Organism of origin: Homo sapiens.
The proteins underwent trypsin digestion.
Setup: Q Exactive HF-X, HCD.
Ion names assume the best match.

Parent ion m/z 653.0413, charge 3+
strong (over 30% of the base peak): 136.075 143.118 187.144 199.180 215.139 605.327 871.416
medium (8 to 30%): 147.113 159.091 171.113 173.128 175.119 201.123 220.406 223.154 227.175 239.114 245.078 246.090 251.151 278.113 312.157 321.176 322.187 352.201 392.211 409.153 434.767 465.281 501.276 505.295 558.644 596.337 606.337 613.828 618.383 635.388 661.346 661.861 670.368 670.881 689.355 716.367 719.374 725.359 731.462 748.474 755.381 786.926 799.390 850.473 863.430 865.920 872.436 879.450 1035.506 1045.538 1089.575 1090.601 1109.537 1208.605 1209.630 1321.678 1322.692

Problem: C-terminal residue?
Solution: Lysine, i.e. K.

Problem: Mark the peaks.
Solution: 147.113 [y1 +K] | 321.176 [y3 +SS] | 392.211 [y4 +A] | 505.295 [y5 +L] | 618.383 [y6 +L] | 731.462 [y7 +L] | 434.767 [y8^2+ +H] | 1209.630 [y11 +PED] | 605.327 [y11^2+] | 661.861 [y12^2+ +L] | 786.926 [y14^2+ +HI] | 558.644 [y15^3+ +T] | 596.337 [y16^3+ +I] | 171.113 [b2 +GI] | 635.388 [b6] | 748.474 [b7 +L] | 1089.575 [b10 +PED] | 613.828 [b11^2+ +H] | 670.368 [b12^2+ +L] | 143.118 [a2] | 465.281 [int(IITH)]

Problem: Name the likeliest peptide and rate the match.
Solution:
- GIITHILPEDHLLLASSK - 99%